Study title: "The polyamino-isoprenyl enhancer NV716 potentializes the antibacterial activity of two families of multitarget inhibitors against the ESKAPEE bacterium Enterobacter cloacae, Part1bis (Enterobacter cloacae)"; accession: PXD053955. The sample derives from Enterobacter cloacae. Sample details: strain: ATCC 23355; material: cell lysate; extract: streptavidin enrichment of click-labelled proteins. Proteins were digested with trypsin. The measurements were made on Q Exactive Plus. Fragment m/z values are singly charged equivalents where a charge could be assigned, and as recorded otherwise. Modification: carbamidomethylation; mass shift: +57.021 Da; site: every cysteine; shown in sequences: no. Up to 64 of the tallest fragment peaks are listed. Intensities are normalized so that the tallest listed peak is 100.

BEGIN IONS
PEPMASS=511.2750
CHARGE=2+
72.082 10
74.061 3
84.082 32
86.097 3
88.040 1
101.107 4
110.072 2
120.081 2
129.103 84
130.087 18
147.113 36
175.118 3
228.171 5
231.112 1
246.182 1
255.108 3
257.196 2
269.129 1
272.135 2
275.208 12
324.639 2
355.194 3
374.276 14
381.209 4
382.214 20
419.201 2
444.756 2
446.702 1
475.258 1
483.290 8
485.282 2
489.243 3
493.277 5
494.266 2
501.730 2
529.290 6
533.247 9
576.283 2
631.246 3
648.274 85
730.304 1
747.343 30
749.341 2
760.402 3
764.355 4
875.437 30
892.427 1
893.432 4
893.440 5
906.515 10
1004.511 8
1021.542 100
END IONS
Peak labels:
147.113 y1 +K
275.208 y2 +K
374.276 y3 +V
906.515 y7
272.135 b2 +DR
419.201 b3 +F
533.247 b4 +N
648.274 b5 +D
324.639 b5 2+
747.343 b6 +V
875.437 b7 +K
129.103 y1-H2O
130.087 y1-NH3
257.196 y2-H2O
444.756 y7-H2O 2+
255.108 b2-NH3
631.246 b5-NH3
88.040 a1
1021.542 precursor
228.171 int VK
72.082 immonium V
84.082 immonium K-NH3
101.107 immonium K
120.081 immonium F
Interpretation: DRFNDVKK [99%]
Chemical formula: C44H72N14O14; Intensity explained: 83%; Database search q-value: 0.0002; Source protein: Cytochrome ubiquinol oxidase subunit I (cydA, A0A7H8UJ62); Protein positions: 342-349; Neutral mass: 1020.535 Da; Stretches of unproven order: none